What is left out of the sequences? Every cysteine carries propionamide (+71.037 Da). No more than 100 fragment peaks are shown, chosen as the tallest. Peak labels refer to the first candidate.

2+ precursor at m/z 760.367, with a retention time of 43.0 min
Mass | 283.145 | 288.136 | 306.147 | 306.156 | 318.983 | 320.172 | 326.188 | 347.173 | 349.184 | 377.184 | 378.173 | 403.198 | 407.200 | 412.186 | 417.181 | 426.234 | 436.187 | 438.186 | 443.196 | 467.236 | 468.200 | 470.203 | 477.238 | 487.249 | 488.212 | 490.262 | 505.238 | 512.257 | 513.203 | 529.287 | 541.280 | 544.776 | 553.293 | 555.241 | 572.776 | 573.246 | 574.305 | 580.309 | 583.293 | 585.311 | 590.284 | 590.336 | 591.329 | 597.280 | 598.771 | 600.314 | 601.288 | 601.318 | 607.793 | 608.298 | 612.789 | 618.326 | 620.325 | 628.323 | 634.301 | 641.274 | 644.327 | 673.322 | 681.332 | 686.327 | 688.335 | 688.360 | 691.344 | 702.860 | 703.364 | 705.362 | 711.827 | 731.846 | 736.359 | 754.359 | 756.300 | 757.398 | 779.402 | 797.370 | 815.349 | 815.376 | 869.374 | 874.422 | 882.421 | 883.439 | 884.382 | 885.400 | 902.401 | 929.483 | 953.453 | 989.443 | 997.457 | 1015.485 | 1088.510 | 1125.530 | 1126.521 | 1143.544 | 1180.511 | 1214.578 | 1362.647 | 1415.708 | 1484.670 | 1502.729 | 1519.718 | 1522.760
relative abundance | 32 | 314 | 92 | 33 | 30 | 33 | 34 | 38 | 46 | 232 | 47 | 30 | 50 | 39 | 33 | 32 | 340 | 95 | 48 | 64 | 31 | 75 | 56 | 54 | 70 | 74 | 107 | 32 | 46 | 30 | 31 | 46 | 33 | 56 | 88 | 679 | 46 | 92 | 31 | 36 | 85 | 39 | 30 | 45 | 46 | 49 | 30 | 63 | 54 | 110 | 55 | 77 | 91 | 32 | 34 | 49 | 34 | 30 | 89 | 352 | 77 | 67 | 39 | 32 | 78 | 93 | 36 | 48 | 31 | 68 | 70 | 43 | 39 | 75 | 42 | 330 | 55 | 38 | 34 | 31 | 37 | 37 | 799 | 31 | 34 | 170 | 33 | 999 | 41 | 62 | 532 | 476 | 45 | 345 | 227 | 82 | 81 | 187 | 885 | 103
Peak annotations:
y3 436.187
y4 573.246
y5 686.327
y6 815.376
y7 902.401
y8 1015.485
y9 1143.544
y10 1214.578
y10 2+ 607.793
y11 2+ 681.332
y12 2+ 731.846
b3 306.147
b4 377.184
b5 505.238
b6 618.326
b7 705.362
y4-H2O 555.241
y6-H2O 797.370
y7-H2O 884.382
y7-NH3 2+ 443.196
y9-H2O 1125.530
y9-NH3 1126.521
b3-H2O 288.136
b5-NH3 488.212
b6-H2O 600.314
b6-NH3 601.288
b7-NH3 688.335
b9-H2O 929.483
precursor 1519.718
FAQ internal 347.173
Possible sequences: {"GTFAQLSELHCDK": "secure"}
PTMs: only the fixed ones
Theoretical neutral mass: 1518.7137 Da
Explained intensity: 66%
Backbone bonds with an ion: 10 of 12
Precursor neutral mass: 1518.719 Da

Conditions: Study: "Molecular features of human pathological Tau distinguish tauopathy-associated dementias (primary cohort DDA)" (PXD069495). This sample is of Homo sapiens origin. Digestion enzyme: trypsin. Measured on timsTOF Pro.